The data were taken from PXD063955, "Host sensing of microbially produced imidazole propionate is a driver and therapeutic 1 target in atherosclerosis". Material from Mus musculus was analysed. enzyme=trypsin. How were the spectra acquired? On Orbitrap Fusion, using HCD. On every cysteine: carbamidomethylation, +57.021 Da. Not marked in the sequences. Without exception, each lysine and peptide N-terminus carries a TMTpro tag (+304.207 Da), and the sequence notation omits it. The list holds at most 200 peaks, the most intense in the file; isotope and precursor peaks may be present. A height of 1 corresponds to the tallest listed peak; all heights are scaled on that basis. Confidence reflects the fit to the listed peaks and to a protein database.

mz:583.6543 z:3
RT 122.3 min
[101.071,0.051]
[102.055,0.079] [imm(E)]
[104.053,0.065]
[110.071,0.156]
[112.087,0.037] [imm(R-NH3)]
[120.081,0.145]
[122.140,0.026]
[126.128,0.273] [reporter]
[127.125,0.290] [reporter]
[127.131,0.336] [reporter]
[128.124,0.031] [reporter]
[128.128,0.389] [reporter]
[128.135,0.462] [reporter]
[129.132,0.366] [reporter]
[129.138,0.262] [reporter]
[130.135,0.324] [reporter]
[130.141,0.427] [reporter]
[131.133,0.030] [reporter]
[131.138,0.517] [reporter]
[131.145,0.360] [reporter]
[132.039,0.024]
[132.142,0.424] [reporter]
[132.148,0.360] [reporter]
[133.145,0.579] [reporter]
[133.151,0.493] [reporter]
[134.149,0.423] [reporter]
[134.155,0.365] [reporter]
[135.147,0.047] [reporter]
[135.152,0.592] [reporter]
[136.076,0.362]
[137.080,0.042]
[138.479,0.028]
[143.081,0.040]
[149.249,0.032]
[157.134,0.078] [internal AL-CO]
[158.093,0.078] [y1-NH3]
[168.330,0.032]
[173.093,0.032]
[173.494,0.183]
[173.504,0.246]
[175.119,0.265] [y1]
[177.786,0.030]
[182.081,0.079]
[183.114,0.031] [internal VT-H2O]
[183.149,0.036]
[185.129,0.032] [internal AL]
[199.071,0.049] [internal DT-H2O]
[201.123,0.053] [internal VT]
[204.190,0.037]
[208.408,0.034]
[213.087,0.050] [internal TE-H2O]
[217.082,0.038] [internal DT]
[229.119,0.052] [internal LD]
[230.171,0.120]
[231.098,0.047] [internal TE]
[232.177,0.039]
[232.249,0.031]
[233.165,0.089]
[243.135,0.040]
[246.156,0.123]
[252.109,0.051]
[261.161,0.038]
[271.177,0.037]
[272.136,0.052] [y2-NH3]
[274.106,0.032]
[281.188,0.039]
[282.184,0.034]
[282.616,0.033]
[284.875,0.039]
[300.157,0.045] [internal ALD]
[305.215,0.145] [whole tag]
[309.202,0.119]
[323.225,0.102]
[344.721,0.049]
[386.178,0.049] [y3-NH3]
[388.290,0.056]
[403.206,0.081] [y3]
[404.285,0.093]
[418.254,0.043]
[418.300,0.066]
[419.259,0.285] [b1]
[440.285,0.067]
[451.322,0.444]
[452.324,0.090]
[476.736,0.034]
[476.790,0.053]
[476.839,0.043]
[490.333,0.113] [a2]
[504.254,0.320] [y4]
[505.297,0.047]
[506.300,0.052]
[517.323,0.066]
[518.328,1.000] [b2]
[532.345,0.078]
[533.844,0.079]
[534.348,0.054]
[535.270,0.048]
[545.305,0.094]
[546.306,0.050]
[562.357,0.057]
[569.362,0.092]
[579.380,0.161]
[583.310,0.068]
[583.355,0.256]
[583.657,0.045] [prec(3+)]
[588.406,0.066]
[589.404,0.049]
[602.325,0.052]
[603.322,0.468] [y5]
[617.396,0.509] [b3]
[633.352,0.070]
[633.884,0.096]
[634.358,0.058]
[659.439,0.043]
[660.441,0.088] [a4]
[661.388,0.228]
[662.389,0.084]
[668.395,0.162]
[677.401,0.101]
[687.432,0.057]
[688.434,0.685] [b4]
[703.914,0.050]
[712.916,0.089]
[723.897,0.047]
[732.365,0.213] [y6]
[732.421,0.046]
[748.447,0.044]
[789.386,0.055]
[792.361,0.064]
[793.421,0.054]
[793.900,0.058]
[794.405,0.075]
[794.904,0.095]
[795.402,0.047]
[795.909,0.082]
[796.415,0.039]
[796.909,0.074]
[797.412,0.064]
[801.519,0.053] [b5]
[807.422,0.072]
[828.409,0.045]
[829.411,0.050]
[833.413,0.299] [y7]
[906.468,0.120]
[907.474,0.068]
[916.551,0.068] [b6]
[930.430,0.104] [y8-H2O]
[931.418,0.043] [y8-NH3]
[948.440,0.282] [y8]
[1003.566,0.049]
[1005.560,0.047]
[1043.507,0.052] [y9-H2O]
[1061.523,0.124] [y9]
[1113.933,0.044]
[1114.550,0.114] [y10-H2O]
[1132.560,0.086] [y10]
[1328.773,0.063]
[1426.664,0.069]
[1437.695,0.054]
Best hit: NVVALDTEVTNNR - 0.99
Modified residues: only the fixed ones | Calculated monoisotopic mass: 1747.9389 Da | Intensity explained: 64% | Bond coverage: 11 of 12 | Neutral mass: 1747.941 Da | Residues whose order the peaks leave open: none